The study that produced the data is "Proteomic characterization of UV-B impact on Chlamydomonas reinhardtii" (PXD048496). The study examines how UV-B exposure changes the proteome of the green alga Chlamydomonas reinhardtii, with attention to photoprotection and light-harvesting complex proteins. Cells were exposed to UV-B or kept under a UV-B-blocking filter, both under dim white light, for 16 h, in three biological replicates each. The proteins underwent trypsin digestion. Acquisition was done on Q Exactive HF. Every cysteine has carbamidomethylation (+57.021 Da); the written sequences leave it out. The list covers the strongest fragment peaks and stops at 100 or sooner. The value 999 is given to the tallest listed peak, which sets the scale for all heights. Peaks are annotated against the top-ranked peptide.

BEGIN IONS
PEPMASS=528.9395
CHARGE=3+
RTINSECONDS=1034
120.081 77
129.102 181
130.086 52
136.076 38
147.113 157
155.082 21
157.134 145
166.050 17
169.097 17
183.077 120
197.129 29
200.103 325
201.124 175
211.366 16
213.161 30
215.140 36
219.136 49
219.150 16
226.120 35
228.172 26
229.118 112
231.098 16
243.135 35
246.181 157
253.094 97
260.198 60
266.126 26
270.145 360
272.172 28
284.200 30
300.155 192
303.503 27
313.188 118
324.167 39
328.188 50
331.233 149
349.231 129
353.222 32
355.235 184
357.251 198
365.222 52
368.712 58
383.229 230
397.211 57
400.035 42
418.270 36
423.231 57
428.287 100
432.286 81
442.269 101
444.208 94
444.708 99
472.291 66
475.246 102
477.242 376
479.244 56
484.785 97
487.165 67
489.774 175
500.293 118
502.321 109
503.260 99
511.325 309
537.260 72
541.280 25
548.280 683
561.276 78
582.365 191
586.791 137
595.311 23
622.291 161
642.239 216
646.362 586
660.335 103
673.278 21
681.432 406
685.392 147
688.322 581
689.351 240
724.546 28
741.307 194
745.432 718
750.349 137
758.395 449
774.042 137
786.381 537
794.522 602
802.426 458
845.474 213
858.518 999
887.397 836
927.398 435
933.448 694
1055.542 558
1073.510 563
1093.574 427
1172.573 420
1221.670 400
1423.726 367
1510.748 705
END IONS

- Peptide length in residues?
  It contains 14 residues.

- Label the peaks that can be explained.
  147.113: y(1)+ | 246.181: y(2)+ | 622.291: y(5)+ | 750.349: y(6)+ | 887.397: y(7)+ | 444.208: y(7)++ | 1073.510: y(9)+ | 537.260: y(9)++ | 1172.573: y(10)+ | 586.791: y(10)++ | 300.155: b(3)+ | 129.102: y(1)-H2O+ | 130.086: y(1)-NH3+ | 228.172: y(2)-H2O+ | 157.134: a(2)+ | 444.708: y(7)++ M+1

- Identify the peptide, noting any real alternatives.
  1) LADIVSVHQCTDVK (0.99)

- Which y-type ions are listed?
  y1, y2, y5, y6, y7, y9 and y10.

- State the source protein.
  Uncharacterized protein (CHLRE_06g269950v5, A8HW56), residues 104 to 117.

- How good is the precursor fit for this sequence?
  With a calculated m/z of 528.9399, the error comes to -0.7 ppm.